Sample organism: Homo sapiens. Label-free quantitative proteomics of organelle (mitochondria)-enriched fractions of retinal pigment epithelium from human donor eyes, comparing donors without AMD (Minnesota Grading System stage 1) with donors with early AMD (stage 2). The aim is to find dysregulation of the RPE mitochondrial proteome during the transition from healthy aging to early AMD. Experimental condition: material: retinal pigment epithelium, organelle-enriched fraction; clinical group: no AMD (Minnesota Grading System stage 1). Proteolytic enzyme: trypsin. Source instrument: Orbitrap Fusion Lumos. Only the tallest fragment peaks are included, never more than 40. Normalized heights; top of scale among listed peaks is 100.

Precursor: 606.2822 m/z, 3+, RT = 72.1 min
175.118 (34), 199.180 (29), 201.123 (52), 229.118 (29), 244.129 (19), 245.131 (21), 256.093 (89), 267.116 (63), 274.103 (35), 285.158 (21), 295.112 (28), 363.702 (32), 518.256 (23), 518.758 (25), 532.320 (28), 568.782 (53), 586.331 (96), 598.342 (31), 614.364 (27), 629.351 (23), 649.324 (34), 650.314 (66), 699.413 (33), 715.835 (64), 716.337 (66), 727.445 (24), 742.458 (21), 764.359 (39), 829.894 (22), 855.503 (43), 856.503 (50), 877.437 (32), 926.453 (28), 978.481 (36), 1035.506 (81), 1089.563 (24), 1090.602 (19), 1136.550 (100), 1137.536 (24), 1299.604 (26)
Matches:
1. GTDIMYTGTLDC(+57.02)WRK (prob. 0.99)
Modifications: carbamidomethylation on C12
Formula: C78H121N21O25S2
Error: -2.0 ppm
Matched intensity: 62%
Bond coverage: 10 of 14
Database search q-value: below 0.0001
Source protein: ADP/ATP translocase 2 (SLC25A5, P05141)
Organism: Homo sapiens
Observed mass: 1815.825 Da
Residues whose order the peaks leave open: G1-T2, C12-K15
Matched peaks: 201.123 (internal-DI-CO), 229.118 (internal-DI), 245.131 (internal-IM), 256.093 (b3-H2O), 267.116 (internal-MY-CO), 274.103 (b3), 295.112 (internal-MY), 518.256 (y8^2), 518.758 (y8^2 M+1), 568.782 (y9^2), 649.324 (y4), 650.314 (y10^2), 715.835 (y11^2), 716.337 (y11^2 M+1), 764.359 (y5), 829.894 (y13^2), 877.437 (y6), 978.481 (y7), 1035.506 (y8), 1136.550 (y9), 1299.604 (y10)